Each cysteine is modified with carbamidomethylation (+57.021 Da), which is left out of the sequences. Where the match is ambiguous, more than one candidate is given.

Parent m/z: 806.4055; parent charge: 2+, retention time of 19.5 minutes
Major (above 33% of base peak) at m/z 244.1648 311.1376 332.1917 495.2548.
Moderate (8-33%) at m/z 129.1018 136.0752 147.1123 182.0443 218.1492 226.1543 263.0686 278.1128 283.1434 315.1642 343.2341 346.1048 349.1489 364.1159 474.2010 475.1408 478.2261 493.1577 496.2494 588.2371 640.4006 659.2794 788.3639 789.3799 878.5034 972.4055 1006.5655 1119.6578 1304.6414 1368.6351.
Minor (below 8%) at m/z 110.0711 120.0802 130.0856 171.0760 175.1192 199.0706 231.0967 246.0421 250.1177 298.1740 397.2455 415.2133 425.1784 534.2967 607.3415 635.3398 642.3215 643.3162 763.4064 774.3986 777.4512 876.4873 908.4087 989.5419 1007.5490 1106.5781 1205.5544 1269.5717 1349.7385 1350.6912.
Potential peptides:
- DM(ox)TEIQTHPTVVPK | 0.99
Mods: oxidation on M2
Elemental formula: C69H114N18O24S
Precursor error: -0.6 ppm
Bond coverage: 10 of 13
Specificity: one end was not made by the enzyme
Residues the ladder does not order: D1-M2, P9-V11
Peaks accounted for: [(147.1123, "y1"), (244.1648, "y2"), (343.2341, "y3"), (640.4006, "y6"), (777.4512, "y7"), (878.5034, "y8"), (1006.5655, "y9"), (1119.6578, "y10"), (1349.7385, "y12"), (263.0686, "b2"), (364.1159, "b3"), (493.1577, "b4"), (972.4055, "b8"), (1269.5717, "b11"), (1368.6351, "b12"), (129.1018, "y1-H2O"), (130.0856, "y1-NH3"), (226.1543, "y2-H2O"), (989.5419, "y9-NH3"), (199.0706, "b2-CH4SO"), (346.1048, "b3-H2O"), (588.2371, "b5-H2O"), (908.4087, "b8-CH4SO"), (1304.6414, "b12-CH4SO"), (774.3986, "p-CH4SO++"), (231.0967, "int(TE)"), (298.1740, "int(PTV)"), (397.2455, "int(PTVV)"), (110.0711, "imm. H")]

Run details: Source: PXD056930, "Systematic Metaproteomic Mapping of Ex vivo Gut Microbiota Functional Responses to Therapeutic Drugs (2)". Conditions of this sample: organism: human gut metagenome; material: feces (ex vivo cultured gut microbiota). Proteins were proteolysed with trypsin. Tandem mass spectra were obtained on Orbitrap Exploris 480 by means of HCD fragmentation.